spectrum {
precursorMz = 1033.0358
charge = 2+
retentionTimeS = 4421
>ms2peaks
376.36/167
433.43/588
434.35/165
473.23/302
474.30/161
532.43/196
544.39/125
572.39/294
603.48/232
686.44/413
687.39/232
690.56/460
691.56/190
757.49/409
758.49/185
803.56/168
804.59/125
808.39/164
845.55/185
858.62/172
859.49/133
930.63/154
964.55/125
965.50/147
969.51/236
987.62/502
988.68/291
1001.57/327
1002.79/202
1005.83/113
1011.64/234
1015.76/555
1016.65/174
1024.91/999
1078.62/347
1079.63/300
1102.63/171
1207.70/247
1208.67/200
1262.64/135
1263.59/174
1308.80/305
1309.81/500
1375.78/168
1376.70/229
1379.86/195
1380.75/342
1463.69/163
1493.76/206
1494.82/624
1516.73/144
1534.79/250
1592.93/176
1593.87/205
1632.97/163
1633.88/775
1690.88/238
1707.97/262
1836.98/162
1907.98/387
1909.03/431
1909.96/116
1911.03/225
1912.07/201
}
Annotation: 376.36: y1+ | 433.43: y2+ | 434.35: y2+ M+1 | 473.23: b2+ | 532.43: y3+ | 544.39: a3+ | 572.39: b3+ | 603.48: y4+ | 686.44: b4+ | 687.39: b4+ M+1 | 690.56: y5+ or y11++ | 757.49: b5+ | 758.49: b5+ M+1 | 803.56: y6+ | 858.62: b6+ | 969.51: b7-H2O+ | 987.62: b7+ | 988.68: b7+ M+1 | 1024.91: p-NH3++ | 1078.62: y8+ | 1079.63: y8+ M+1 | 1102.63: b8+ | 1207.70: y9+ | 1208.67: y9+ M+1 | 1262.64: b9+ | 1308.80: y10+ | 1375.78: b10+ | 1379.86: y11+ | 1493.76: y12+ | 1516.73: b12-NH3+ | 1592.93: y13+ | 1593.87: y13+ M+1 | 1632.97: b13+
Assignment: (+229.16)-ENVNATEN(+0.98)C(+57.02)ISAVGK(+229.16)
Estimated probability: 0.98
Formula: C80[13C]8H147N21[15N]2O31S | Calculated mass: 2064.0563 Da | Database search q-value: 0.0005 | Organism: Homo sapiens | Neutral mass: 2064.057 Da | Residues the ladder does not order: E1-N2

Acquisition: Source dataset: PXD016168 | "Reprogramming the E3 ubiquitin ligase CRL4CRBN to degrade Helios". Derived from Homo sapiens. Recorded for this sample: run type: fraction series; strain: Jurkat; material: cells; health: T-cell acute lymphoblastic leukemia cell line; time: 4 hours; tmt channels: vehicle (DMSO) x3, ALV1 1 µM, ALV2 1 µM; fraction: 17. The sample was digested using trypsin. Spectra were recorded on Orbitrap Fusion Lumos using CID fragmentation. The fragment scans are low resolution (about ±0.5 m/z).